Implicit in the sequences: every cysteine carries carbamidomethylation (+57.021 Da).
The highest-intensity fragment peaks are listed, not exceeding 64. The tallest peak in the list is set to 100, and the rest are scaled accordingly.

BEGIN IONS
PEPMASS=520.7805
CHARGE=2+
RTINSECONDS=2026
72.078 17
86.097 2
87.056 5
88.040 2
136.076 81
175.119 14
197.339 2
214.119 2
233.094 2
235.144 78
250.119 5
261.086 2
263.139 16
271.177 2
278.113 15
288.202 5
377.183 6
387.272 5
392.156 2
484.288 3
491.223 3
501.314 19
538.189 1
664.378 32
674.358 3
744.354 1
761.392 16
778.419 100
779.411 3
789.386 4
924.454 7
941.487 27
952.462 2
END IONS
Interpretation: VYNYNVLR (confidence 99%)
Molecular formula: C48H73N13O13; Intensity explained: 92%; Backbone bonds with an ion: 7 of 7; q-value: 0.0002; Protein: Obg-like ATPase 1 (SMACR_04940, A0A8S8ZFH1); Position in protein: 556-563; Neutral mass: 1039.546 Da; Termini: one end was not made by the enzyme; Order not shown by the fragments: none
Matched peaks:
| m/z | ion |
|---|---|
| 86.097 | imm L/I |
| 87.056 | imm N |
| 136.076 | imm Y |
| 175.119 | y1 |
| 214.119 | int. NV |
| 235.144 | a2 |
| 250.119 | int. YN-CO |
| 263.139 | b2 |
| 271.177 | y2-NH3 |
| 278.113 | int. YN |
| 288.202 | y2 |
| 377.183 | b3 |
| 387.272 | y3 |
| 392.156 | int. NYN |
| 484.288 | y4-NH3 |
| 491.223 | int. NYNV |
| 501.314 | y4 |
| 664.378 | y5 |
| 761.392 | y6-NH3 |
| 778.419 | y6 |
| 924.454 | y7-NH3 |
| 941.487 | y7 |

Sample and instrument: The origin of the sample is Sordaria macrospora. Sample details: strain: R19027 (wild type); genotype: wild type; genome: PRJNA391581; material: mycelium; time: 7 days; medium: BMM liquid medium; method: trypsin digestion, pH 8. The protease here was trypsin.